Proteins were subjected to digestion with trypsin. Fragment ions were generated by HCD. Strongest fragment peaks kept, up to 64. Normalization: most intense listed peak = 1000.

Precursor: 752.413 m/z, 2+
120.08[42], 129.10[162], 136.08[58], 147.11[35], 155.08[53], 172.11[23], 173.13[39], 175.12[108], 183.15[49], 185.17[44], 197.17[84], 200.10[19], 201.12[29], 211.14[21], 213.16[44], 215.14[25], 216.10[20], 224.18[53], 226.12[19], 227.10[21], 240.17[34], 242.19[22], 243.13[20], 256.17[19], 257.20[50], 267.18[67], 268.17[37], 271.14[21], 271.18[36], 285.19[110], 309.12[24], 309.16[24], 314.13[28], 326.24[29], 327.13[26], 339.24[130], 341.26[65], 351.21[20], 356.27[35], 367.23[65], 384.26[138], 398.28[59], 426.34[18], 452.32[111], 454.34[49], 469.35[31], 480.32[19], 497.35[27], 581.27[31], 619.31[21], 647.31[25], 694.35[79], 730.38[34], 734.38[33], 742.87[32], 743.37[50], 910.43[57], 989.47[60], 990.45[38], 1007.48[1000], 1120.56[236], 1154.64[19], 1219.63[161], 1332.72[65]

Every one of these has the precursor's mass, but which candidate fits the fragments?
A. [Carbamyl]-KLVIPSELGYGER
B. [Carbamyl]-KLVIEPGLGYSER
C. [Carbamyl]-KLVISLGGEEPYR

[Carbamyl]-KLVIPSELGYGER (A). The number of matched b and y ions is 12 for A, 9 for B and 9 for C.

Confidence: 99%
Peak assignments:
| m/z | ion |
|---|---|
| 136.08 | Y immonium |
| 172.11 | b1 |
| 175.12 | y1 |
| 183.15 | internal IP-28 |
| 185.17 | internal LV-28 |
| 211.14 | internal IP |
| 213.16 | internal LV |
| 215.14 | internal EL-28 |
| 243.13 | internal EL |
| 257.20 | a2 |
| 267.18 | b2-18 |
| 268.17 | b2-17 |
| 285.19 | b2 |
| 314.13 | internal PSE |
| 326.24 | internal LVI |
| 356.27 | a3 |
| 367.23 | b3-17 |
| 384.26 | b3 |
| 469.35 | a4 |
| 480.32 | b4-17 |
| 497.35 | b4 |
| 581.27 | y5 |
| 647.31 | internal PSELGY |
| 694.35 | y6 |
| 910.43 | y8 |
| 989.47 | y9-18 |
| 990.45 | y9-17 |
| 1007.48 | y9 |
| 1120.56 | y10 |
| 1219.63 | y11 |
| 1332.72 | y12 |